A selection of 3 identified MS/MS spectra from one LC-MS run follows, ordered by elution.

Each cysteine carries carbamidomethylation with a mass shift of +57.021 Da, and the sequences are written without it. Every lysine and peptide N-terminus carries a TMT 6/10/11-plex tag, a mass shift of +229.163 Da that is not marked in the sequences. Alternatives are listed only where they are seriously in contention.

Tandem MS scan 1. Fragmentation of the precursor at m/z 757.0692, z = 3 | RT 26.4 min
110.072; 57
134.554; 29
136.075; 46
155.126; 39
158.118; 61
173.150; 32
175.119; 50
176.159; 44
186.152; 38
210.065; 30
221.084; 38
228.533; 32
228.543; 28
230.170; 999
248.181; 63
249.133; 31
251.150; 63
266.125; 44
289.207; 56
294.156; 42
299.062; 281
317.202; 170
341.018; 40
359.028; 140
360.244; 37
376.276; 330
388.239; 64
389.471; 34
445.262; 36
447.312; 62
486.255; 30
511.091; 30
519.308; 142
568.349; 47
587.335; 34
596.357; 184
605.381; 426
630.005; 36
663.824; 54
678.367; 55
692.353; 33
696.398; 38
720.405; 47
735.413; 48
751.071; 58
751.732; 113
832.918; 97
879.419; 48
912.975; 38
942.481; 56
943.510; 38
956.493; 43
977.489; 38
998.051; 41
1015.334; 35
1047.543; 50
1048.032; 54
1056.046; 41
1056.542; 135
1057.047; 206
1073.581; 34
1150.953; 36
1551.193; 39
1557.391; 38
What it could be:
1) SAGGW(+3.99)GEAEGGKDGTAK | fairly high, 85%
2) another sequence or form | very low, 15%
Theoretical neutral mass: 2268.1955 Da
Error: -4.3 ppm
Bond coverage: 10 of 16
Species: Mus musculus
Fragment matches: 376.276 (y1 +K), 447.312 (y2 +A), 605.381 (y4 +GT), 720.405 (y5 +D), 596.357 (y8^2 +GGK), 696.398 (y10^2 +AE), 912.975 (y14^2), 317.202 (b1 +S), 388.239 (b2 +A), 445.262 (b3 +G), 692.353 (b5 +GW(+3.99)), 832.918 (b13^2), 289.207 (a1), 360.244 (a2), 751.071 (precursor-H2O^3), 587.335 (internal GGKD), 230.170 (tag ion)

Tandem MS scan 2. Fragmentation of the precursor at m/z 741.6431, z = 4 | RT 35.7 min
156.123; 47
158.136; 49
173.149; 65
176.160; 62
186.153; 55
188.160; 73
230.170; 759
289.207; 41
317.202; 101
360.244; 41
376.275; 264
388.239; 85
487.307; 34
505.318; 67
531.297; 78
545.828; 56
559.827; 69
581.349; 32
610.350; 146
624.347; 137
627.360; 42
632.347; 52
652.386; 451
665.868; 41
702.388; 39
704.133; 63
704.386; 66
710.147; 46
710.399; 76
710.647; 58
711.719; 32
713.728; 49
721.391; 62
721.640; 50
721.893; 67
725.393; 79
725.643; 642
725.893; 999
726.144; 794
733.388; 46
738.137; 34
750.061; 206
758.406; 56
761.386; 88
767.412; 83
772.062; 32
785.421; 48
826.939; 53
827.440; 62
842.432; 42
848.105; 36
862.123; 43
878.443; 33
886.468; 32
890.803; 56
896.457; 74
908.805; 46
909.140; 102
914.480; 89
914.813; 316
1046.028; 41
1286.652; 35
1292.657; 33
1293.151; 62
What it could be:
1) SAE(+14.02)TEKEM(+15.99)ANMKEDFEK | fairly high, 85%
2) another sequence or form | very low, 15%
Theoretical neutral mass: 2962.5439 Da
Error: -0.2 ppm
Bond coverage: 15 of 16
Species: Mus musculus
Fragment matches: 376.275 (y1 +K), 505.318 (y2 +E), 652.386 (y3 +F), 767.412 (y4 +D), 896.457 (y5 +E), 627.360 (y6^2 +K), 785.421 (y9^2 +ANM), 317.202 (b1 +S), 388.239 (b2 +A), 531.297 (b3 +E(+14.02)), 632.347 (b4 +T), 761.386 (b5 +E), 559.827 (b6^2 +K), 624.347 (b7^2 +E), 733.388 (b9^2 +M(+15.99)A), 487.307 (y2-H2O), 878.443 (y5-H2O), 289.207 (a1), 360.244 (a2), 725.643 (precursor-CH4SO^4), 230.170 (tag ion), 725.893 (precursor-CH4SO^4+i), 726.144 (precursor-CH4SO^4+2i)

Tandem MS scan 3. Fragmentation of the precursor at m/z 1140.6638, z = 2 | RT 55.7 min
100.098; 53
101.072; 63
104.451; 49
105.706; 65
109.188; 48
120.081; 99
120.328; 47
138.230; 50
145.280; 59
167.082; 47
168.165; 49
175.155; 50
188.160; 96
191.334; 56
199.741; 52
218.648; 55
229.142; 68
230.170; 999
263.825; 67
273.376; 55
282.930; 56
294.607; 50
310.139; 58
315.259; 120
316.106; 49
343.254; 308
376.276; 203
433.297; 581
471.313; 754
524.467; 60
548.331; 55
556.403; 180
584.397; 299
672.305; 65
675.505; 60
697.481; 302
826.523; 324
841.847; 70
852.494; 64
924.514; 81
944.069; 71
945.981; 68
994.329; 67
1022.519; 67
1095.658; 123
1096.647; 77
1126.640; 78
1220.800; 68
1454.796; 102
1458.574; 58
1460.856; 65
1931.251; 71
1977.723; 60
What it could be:
1) LQLLEPFDKW(+3.99)DGK | fairly high, 90%
Theoretical neutral mass: 2279.3134 Da
Error: -0.2 ppm
Bond coverage: 8 of 12
Species: Mus musculus
Fragment matches: 376.276 (y1 +K), 433.297 (y2 +G), 1095.658 (y5 +KW(+3.99)D), 1454.796 (y8 +PFD), 343.254 (b1 +L), 471.313 (b2 +Q), 584.397 (b3 +L), 697.481 (b4 +L), 826.523 (b5 +E), 924.514 (b11^2), 315.259 (a1), 556.403 (a3), 1022.519 (internal PFDKW(+3.99)D), 101.072 (imm Q), 120.081 (imm F), 230.170 (tag ion)

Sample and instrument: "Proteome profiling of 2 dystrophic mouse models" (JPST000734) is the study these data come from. Species sampled: Mus musculus. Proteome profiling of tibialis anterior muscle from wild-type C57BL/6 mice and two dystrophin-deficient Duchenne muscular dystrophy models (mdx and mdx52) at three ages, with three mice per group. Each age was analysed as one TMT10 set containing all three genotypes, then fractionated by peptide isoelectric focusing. Recorded for this sample: strain: C57BL/6 background; material: tibialis anterior muscle; health: mixed: healthy and Duchenne muscular dystrophy models; multiplexed genotypes: wild type, mdx, mdx52 (3 mice each); fraction: IEF fraction 63. Protein cleavage by trypsin. Spectra were acquired by HCD fragmentation; the instrument was Q Exactive.